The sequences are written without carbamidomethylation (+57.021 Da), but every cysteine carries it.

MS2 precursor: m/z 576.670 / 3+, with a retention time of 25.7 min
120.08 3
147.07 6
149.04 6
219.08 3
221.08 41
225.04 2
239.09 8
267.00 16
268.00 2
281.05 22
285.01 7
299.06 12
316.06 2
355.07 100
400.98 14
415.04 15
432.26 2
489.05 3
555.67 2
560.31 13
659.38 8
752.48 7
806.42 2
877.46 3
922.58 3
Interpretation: LRQGLALVAM(ox)VGAGVTR
Match confidence: 0.90
Modified residues: oxidation on M10 | Explained intensity: 13% | Backbone bonds with an ion: 6 of 16 | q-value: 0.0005 | Order not shown by the fragments: L1-L7, G12-A13, G14-R17
Identified fragments: 432.26 (y4), 560.31 (y6), 659.38 (y7), 752.48 (b7), 806.42 (y8), 877.46 (y9), 922.58 (b9)

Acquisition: Proteins were cut into peptides with trypsin. The spectra were recorded on Orbitrap Astral.